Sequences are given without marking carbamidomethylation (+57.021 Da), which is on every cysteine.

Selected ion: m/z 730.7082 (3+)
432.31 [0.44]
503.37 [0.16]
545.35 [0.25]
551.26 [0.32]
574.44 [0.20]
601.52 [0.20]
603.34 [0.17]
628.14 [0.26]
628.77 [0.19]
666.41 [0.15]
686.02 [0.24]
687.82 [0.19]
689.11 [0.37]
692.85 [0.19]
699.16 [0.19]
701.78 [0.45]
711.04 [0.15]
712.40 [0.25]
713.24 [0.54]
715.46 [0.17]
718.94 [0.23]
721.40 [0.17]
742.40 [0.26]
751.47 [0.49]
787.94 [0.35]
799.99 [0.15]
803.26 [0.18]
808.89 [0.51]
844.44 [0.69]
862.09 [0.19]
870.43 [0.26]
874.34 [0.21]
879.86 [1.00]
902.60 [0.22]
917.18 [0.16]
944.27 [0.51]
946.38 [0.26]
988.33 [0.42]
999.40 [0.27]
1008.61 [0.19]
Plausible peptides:
  QSSATKNLSAITAEVDAAEQR (confidence 99%)
Elemental formula: C89H152N28O36
Calculated mass: 2189.0924 Da
Error: +4.7 ppm
Intensity explained: 63%
Cleavages seen: 8 of 20
Protein: Peptidoglycan hydrolase CwlO-like protein (C8U37_10364, A0A2T5IPG4)
Residues: 48-68
Peak annotations: 432.31 [y3+], 503.37 [y4+], 545.35 [y10++], 551.26 [b11++], 601.52 [y11++ or b12++], 603.34 [b6+], 689.11 [y6+], 692.85 [b14-H2O++], 699.16 [b7-H2O+], 701.78 [b14++], 742.40 [b15-H2O++], 751.47 [b15++], 799.99 [b16-H2O++], 808.89 [b16++], 844.44 [b17++], 879.86 [b18++], 917.18 [y8+ or b9+], 944.27 [y18++ or b19++], 988.33 [y9+ or b10+], 999.40 [b20-H2O++], 1008.61 [b20++]

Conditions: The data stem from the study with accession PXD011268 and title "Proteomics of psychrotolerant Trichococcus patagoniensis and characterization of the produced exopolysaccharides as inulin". The sample was prepared from Trichococcus patagoniensis. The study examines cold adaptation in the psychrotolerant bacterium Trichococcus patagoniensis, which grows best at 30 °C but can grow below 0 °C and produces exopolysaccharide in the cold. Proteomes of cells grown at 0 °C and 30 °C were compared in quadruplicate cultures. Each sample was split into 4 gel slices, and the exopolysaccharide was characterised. Conditions of this sample: strain: DSM 18806T; material: cells; treatment: growth at 30 °C; extract: French press lysate, in-gel tryptic digest; fraction: gel slice a. The digestion used trypsin. Recorded with CID fragmentation (instrument: LTQ Orbitrap). The fragment scans are low resolution (about ±0.5 m/z).